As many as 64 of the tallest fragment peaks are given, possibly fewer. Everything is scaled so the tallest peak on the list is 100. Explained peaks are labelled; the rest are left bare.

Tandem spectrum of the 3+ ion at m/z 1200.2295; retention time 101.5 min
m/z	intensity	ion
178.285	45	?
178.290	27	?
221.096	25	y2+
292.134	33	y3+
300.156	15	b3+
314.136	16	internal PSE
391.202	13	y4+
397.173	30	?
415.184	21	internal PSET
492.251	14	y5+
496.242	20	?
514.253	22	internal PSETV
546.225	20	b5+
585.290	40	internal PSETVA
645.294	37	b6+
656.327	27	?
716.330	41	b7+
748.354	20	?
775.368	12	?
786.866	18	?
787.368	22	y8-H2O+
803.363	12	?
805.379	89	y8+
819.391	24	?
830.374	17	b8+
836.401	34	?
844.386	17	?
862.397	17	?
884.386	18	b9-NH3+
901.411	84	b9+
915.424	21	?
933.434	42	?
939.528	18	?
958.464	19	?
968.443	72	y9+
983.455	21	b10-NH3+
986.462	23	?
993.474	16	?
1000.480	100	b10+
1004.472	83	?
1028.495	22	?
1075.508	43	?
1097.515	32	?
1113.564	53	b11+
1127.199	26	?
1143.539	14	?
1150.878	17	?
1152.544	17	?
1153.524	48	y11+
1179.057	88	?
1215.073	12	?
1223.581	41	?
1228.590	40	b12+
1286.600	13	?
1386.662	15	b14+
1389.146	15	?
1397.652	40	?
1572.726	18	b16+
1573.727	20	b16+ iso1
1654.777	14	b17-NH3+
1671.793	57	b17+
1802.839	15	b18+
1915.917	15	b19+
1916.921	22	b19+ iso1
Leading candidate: AEVMDVANAVLDGTDAVMLSAETAAGQYPSETVAAM
Estimated probability: 99%
Other possibilities: n/a
Elemental formula: C151H244N38O57S3
Monoisotopic mass: 3597.6525 Da
Intensity explained: 53%
Cleavages seen: 21 of 35
Species: Escherichia coli
Specificity: one end was not made by the enzyme
Order not fixed by the main ion series: A1-V3, M4-D5, G13-T14, D15-A16, S20-A25, G26-Q27, P29-E31, A35-M36

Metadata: Organism of origin: Escherichia coli. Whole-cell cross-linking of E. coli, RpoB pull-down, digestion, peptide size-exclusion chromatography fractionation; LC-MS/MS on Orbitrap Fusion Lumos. The sample: fraction: peptide SEC fraction 5. The enzyme used for digestion was trypsin. Spectra were acquired by HCD fragmentation; the instrument was Orbitrap Fusion Lumos.